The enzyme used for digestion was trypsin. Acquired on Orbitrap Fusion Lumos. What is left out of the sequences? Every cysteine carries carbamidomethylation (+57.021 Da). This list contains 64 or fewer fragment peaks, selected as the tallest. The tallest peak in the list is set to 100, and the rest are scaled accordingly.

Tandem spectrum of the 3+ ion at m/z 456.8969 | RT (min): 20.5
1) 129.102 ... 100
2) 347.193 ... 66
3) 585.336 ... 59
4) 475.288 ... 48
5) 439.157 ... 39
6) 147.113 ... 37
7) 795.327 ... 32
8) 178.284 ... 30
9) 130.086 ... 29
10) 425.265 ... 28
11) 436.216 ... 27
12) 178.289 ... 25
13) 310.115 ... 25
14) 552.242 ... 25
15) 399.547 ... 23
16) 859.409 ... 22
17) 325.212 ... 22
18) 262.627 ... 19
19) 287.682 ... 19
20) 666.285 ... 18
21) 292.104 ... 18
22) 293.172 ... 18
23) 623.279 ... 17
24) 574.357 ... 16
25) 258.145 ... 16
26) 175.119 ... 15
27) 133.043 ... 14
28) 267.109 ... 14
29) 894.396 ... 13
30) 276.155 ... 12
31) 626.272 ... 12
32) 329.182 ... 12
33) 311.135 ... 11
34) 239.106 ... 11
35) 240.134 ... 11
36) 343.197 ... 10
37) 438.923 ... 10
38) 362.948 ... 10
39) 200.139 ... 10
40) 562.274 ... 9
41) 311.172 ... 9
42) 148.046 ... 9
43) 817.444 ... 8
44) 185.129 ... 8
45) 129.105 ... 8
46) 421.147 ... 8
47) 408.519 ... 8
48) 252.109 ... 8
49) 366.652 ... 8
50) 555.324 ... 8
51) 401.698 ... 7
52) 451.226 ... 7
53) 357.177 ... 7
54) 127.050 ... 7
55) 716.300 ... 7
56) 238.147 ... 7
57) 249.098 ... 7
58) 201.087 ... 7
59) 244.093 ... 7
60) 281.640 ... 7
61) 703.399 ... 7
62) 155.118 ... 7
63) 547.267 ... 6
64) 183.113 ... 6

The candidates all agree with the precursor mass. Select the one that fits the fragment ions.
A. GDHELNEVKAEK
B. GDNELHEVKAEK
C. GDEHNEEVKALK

It is A, GDHELNEVKAEK.

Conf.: very high
Fragment annotation:
129.102  y(1)-H2O+
347.193  y(3)+
475.288  y(4)+
439.157  b(4)+
147.113  y(1)+
795.327  b(7)+
130.086  y(1)-NH3+
310.115  b(3)+
552.242  b(5)+
399.547  y(10)+++
287.682  y(5)++
666.285  b(6)+
292.104  b(3)-H2O+
574.357  y(5)+
258.145  y(2)-H2O+
267.109  internal-HE
894.396  b(8)+
276.155  y(2)+
329.182  y(3)-H2O+
343.197  y(6)-H2O++
200.139  internal-KA
817.444  y(7)+
421.147  b(4)-H2O+
451.226  parent-NH3+++
357.177  internal-ELN
238.147  y(4)++
249.098  internal-HE-H2O
201.087  internal-AE
244.093  internal-NE
703.399  y(6)+
547.267  b(10)++